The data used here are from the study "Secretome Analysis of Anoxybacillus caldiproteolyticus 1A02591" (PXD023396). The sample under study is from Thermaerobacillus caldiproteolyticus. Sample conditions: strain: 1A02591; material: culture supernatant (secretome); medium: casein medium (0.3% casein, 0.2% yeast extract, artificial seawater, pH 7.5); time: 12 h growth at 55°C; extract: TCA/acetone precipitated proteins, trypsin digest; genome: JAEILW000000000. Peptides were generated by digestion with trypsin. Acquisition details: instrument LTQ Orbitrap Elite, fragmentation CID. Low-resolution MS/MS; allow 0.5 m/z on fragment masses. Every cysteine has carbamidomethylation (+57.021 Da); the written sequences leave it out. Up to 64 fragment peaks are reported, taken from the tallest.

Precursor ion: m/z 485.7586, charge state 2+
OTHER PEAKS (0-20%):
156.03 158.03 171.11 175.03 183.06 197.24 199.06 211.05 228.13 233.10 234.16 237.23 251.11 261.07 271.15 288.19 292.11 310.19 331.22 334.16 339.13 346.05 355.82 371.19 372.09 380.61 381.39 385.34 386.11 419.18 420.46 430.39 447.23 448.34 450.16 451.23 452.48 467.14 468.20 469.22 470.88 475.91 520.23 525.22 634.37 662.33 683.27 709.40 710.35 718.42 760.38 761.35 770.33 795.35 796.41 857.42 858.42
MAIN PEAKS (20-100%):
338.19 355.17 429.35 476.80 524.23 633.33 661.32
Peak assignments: y1+ at 175.03 | a2+ at 183.06 | b2+ at 211.05 | b3-H2O+ at 292.11 | b3+ at 310.19 | y5++ at 331.22 | y2+ at 338.19 | y6++ at 380.61 | y7++ at 429.35 | b4+ at 447.23 | b4+ isotope at 448.34 | y3+ at 467.14 | precursor-H2O++ at 476.80 | y4+ at 524.23 | y4+ isotope at 525.22 | b6+ at 633.33 | b6+ isotope at 634.37 | y5+ at 661.32 | y5+ isotope at 662.33 | y6+ at 760.38 | y6+ isotope at 761.35 | b7+ at 796.41 | y7+ at 857.42 | y7+ isotope at 858.42
Suggested sequence: IPVHGEYR [secure, 99%]
Molecular formula: C44H67N13O12; Monoisotopic mass: 969.5032 Da; Precursor error: -0.6 ppm; Share of listed intensity explained: 69%; Cleavages seen: 7 of 7; Neutral mass: 969.503 Da; Order not fixed by the main ion series: none